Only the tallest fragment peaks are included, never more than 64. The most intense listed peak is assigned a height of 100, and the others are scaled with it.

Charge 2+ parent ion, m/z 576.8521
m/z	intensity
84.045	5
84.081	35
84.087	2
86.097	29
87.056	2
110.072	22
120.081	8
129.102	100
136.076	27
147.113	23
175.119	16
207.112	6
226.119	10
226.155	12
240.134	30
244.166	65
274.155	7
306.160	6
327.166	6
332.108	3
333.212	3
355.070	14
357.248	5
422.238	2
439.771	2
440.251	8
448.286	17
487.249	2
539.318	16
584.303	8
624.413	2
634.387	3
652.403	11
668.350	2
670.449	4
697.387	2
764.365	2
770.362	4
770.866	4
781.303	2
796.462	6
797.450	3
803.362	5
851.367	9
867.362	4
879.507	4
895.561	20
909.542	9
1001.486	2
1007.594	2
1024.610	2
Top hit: KEPQTLVIPK - 99%
Modified residues: none
Chemical formula: C53H93N13O15
Theoretical neutral mass: 1151.6914 Da
Cleavages seen: 8 of 9
Source protein: PRKR-interacting protein 1 (Prkrip1, Q9CWV6)
Location: 16-25
Species: Mus musculus
Observed mass: 1151.690 Da
Ions assigned:
84.045  imm E-H2O
84.081  imm K-NH3
86.097  imm L/I
129.102  y1-H2O
147.113  y1
226.155  y2-H2O
240.134  b2-H2O
244.166  y2
327.166  internal PQT
357.248  y3
439.771  y8-NH3(2+)
440.251  internal PQTL
448.286  y8(2+)
539.318  internal PQTLV
584.303  b5
652.403  internal PQTLVI
670.449  y6
697.387  b6
796.462  b7
895.561  y8
909.542  b8
1024.610  y9

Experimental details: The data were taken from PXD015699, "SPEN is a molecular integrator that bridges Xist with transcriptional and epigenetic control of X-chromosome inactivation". Source organism: Mus musculus. Recorded for this sample: material: nuclear extract; extract: GFP-trap immunoprecipitate. Digested with trypsin. Acquisition: HCD on Q Exactive HF-X.